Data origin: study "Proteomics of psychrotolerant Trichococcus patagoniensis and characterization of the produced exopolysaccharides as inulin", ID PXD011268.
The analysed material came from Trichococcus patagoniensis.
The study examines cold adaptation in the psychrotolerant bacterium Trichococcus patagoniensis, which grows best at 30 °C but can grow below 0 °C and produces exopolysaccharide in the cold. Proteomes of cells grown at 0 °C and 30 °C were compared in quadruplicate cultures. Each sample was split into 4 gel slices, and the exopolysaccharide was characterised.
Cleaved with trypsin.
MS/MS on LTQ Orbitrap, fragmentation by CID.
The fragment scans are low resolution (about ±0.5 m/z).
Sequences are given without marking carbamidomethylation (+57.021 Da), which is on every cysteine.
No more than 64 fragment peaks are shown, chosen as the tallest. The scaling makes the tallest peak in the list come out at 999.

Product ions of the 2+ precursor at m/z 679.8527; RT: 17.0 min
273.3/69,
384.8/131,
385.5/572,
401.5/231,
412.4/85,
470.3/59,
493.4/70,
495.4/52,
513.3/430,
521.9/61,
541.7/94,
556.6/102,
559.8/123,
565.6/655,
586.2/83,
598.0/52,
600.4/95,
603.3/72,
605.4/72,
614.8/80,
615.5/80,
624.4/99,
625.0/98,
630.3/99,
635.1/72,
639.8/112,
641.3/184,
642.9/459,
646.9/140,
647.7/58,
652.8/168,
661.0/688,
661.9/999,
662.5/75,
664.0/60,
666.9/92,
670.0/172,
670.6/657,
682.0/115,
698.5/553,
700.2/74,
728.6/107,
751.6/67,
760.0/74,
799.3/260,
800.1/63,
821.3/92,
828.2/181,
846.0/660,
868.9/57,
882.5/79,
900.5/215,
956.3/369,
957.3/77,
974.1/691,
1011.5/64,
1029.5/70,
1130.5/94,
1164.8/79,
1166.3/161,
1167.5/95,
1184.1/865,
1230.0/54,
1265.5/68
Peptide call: DITETTGQQPIR
How sure: 99%
Modifications: none | Molecular formula: C56H95N17O22 | Precursor mass error: +5.2 ppm | Intensity explained: 49% | Bonds covered: 8 of 11 | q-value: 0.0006 | Protein match: Putative pyruvate, phosphate dikinase regulatory protein (C8U37_10937, A0A2T5IKC6) | Protein positions: 100-111 | Protein's organism: Trichococcus patagoniensis | Precursor neutral mass: 1357.691 Da | Residues the ladder does not order: D1-I2, P10-R12
Labelled peaks:
273.3/69 "n/a",
384.8/131 "y3+",
385.5/572 "n/a",
401.5/231 "n/a",
412.4/85 "n/a",
470.3/59 "n/a",
493.4/70 "n/a",
495.4/52 "n/a",
513.3/430 "y4+",
521.9/61 "n/a",
541.7/94 "n/a",
556.6/102 "y10-H2O++",
559.8/123 "n/a",
565.6/655 "y10++",
586.2/83 "n/a",
598.0/52 "n/a",
600.4/95 "n/a",
603.3/72 "n/a",
605.4/72 "n/a",
614.8/80 "n/a",
615.5/80 "n/a",
624.4/99 "n/a",
625.0/98 "n/a",
630.3/99 "n/a",
635.1/72 "n/a",
639.8/112 "n/a",
641.3/184 "y5+",
642.9/459 "n/a",
646.9/140 "n/a",
647.7/58 "n/a",
652.8/168 "n/a",
661.0/688 "b6+",
661.9/999 "n/a",
662.5/75 "n/a",
664.0/60 "n/a",
666.9/92 "n/a",
670.0/172 "n/a",
670.6/657 "parent-H2O++",
682.0/115 "n/a",
698.5/553 "y6+",
700.2/74 "b7-H2O+",
728.6/107 "n/a",
751.6/67 "n/a",
760.0/74 "n/a",
799.3/260 "y7+",
800.1/63 "n/a",
821.3/92 "n/a",
828.2/181 "b8-H2O+",
846.0/660 "b8+",
868.9/57 "n/a",
882.5/79 "y8-H2O+",
900.5/215 "y8+",
956.3/369 "b9-H2O+",
957.3/77 "n/a",
974.1/691 "b9+",
1011.5/64 "y9-H2O+",
1029.5/70 "y9+",
1130.5/94 "y10+",
1164.8/79 "n/a",
1166.3/161 "b11-H2O+",
1167.5/95 "n/a",
1184.1/865 "n/a",
1230.0/54 "n/a",
1265.5/68 "n/a"